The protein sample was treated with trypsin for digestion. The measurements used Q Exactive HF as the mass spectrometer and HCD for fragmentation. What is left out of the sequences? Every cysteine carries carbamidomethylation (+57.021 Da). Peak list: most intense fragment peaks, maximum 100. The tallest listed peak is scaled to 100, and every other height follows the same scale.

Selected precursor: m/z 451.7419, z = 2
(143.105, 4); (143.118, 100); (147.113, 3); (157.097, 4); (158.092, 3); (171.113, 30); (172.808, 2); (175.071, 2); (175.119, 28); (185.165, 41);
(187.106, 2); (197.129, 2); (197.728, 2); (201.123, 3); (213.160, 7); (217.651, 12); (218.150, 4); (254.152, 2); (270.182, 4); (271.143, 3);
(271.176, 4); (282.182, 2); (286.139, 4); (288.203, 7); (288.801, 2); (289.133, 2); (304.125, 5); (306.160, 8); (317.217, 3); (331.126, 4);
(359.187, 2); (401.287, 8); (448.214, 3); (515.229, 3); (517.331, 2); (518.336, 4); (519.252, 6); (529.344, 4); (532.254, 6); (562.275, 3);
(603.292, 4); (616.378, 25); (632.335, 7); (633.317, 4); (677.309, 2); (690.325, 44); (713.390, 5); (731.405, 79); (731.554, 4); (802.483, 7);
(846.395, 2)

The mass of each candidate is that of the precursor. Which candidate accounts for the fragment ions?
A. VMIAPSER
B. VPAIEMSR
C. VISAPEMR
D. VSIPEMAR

Which one? C, VISAPEMR.

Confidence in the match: very high
Ions assigned: y(1)-NH3 = 158.092 | y(1) = 175.119 | a(2) = 185.165 | b(2) = 213.160 | b(3)-H2O = 282.182 | y(2)-NH3 = 289.133 | y(2) = 306.160 | y(4)-NH3 = 515.229 | y(4) = 532.254 | y(5) = 603.292 | y(6) = 690.325
Looks chimeric with: AVDSQILR/2 at m/z 451.26, with b(2) = 171.113 | b(3) = 286.139 | y(2) = 288.203 | y(3) = 401.287 | y(4) = 529.344 | y(5) = 616.378 | y(6) = 731.405